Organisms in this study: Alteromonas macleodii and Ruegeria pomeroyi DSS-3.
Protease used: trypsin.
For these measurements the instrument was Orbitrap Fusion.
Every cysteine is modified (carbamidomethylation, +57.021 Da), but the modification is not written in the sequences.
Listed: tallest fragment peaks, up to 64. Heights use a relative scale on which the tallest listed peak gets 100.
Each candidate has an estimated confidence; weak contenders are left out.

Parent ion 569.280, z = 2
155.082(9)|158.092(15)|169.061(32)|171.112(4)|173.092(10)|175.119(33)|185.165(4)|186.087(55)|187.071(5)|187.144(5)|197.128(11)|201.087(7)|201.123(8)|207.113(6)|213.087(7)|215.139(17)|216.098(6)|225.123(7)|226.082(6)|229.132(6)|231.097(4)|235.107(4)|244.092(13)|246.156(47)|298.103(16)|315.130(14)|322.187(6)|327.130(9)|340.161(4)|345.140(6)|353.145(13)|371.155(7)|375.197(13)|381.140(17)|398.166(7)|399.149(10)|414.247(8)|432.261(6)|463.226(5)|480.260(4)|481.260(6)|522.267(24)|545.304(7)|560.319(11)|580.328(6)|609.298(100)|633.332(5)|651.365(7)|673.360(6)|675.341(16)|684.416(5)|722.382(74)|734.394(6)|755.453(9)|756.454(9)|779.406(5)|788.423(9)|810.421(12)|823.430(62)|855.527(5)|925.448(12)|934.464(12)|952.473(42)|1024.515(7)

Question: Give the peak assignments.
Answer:
175.119: y1
246.156: y2
375.197: y3
522.267: y4
609.298: y5
722.382: y6
823.430: y7
952.473: y8
186.087: b2
315.130: b3
229.132: y2-NH3
934.464: y8-H2O
169.061: b2-NH3
298.103: b3-NH3
398.166: b4-H2O
399.149: b4-NH3
158.092: a2
173.092: internal-EA-CO
187.144: internal-TL-CO
197.128: internal-TL-H2O
201.087: internal-EA
201.123: internal-LS
207.113: internal-SF-CO
213.087: internal-ET-H2O
215.139: internal-TL
216.098: internal-NE-CO
226.082: internal-NE-H2O
231.097: internal-ET
235.107: internal-SF
244.092: internal-NE
327.130: internal-NET-H2O
345.140: internal-NET

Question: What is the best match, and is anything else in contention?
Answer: ANETLSFEAR
Match probability: 99%
Next best: none

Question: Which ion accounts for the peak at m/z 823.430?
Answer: m/z 823.430 is labelled y7, which refers to the last 7 residues (TLSFEAR), charge 1+.